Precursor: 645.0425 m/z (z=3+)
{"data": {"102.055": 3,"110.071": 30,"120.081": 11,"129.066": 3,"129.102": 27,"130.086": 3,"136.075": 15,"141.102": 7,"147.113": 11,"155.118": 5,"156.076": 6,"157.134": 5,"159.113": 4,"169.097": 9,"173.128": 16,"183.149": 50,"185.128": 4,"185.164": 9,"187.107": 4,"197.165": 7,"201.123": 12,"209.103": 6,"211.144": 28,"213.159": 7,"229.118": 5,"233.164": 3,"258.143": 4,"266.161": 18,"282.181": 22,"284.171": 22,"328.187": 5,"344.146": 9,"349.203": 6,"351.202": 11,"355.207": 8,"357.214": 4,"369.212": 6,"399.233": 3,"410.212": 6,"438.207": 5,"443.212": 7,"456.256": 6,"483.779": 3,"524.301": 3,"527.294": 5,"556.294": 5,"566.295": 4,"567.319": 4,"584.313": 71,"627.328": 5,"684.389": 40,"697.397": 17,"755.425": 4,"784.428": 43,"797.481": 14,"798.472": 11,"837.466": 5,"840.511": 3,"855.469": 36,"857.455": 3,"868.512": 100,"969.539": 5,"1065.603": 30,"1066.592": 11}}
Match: KIDIDVLAPLASLGATAHK
P(correct): 99%
Elemental formula: C87H149N23O26; Monoisotopic mass: 1932.1044 Da; Bond coverage: 13 of 18; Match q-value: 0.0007; Protein: Adenylosuccinate lyase (DASC09_011580, A0AAV5QGE6); Residues: 243-261; Neutral mass: 1932.106 Da; Residues whose order the peaks leave open: K1-D3, I4-V6, P9-L10
Peak labels:
| m/z | ion |
|---|---|
| 147.113 | y1 |
| 284.171 | y2 |
| 355.207 | y3 |
| 456.256 | y4 |
| 527.294 | y5 |
| 584.313 | y6 |
| 697.397 | y7 |
| 349.203 | y7(2+) |
| 784.428 | y8 |
| 855.469 | y9 |
| 1065.603 | y11 |
| 357.214 | b3 |
| 684.389 | b6 |
| 797.481 | b7 |
| 868.512 | b8 |
| 129.102 | y1-H2O |
| 130.086 | y1-NH3 |
| 266.161 | y2-H2O |
| 524.301 | y11-H2O(2+) |
| 567.319 | b5-H2O |
| 129.066 | int GA |
| 141.102 | int AP-CO |
| 157.134 | int LA-CO |
| 169.097 | int AP |
| 173.128 | int SL-CO |
| 183.149 | int PL-CO |
| 185.128 | int LA |
| 185.164 | int VL-CO |
| 201.123 | int SL |
| 209.103 | int AH |
| 211.144 | int PL |
| 213.159 | int VL |
| 229.118 | int ID |
| 258.143 | int SLG |
| 282.181 | int LAP |
| 328.187 | int IDV |
| 344.146 | int DID |
| 369.212 | int PLAS |
| 443.212 | int DIDV |
| 110.071 | imm H |

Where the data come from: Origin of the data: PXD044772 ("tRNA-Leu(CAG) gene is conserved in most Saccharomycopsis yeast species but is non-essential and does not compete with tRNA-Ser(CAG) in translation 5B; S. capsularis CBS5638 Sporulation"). Source organism: Saccharomycopsis capsularis. Experimental condition: strain: CBS5638; material: cells; treatment: sporulation; time: 24 days; medium: YM agar. Proteolysis was carried out with trypsin. Data acquired on Q Exactive. The peak lists were processed by MaxQuant, which moves fragments of known charge to their 1+ m/z.